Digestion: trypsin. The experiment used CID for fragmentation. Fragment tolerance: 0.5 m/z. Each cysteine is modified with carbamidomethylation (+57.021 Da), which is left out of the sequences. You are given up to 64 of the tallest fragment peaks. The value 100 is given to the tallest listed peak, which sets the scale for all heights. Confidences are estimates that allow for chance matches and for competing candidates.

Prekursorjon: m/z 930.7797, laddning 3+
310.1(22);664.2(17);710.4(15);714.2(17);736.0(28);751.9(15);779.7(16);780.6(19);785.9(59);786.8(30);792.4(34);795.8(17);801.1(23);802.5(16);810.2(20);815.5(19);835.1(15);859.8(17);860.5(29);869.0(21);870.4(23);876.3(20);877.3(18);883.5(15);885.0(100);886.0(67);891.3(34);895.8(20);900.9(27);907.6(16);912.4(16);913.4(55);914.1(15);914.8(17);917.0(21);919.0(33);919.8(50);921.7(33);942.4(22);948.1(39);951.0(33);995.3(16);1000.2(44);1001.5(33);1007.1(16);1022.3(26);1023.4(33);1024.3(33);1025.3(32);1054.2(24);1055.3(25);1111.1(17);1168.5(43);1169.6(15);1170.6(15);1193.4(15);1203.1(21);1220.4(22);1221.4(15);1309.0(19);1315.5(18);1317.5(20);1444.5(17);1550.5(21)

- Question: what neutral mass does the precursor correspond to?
  (m/z − 1.00728) × 3 = 2789.317 Da.

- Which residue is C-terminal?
  R, arginine.

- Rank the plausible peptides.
  FSQMFHLMPTPQGSFYVQNDIFR, probability 99%

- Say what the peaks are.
  664.2: y5
792.4: y6
785.9: y13^2+
885.0: y15^2+
1007.1: y17^2+
810.2: y20^3+
1022.3: b8
1220.4: b10
1317.5: b11
751.9: b13^2+
795.8: b14^2+
869.0: b15^2+
1000.2: b17^2+
1309.0: b22^2+
714.2: b12-18^2+
859.8: b15-18^2+
891.3: y7 or b7
1221.4: b10 13C

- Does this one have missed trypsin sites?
  No.

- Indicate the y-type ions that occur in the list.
  y5, y6, y13, y15, y17 and y20.

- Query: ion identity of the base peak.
  m/z 885.0 is identified as y15^2+, representing the last 15 residues (PTPQGSFYVQNDIFR), charge 2+.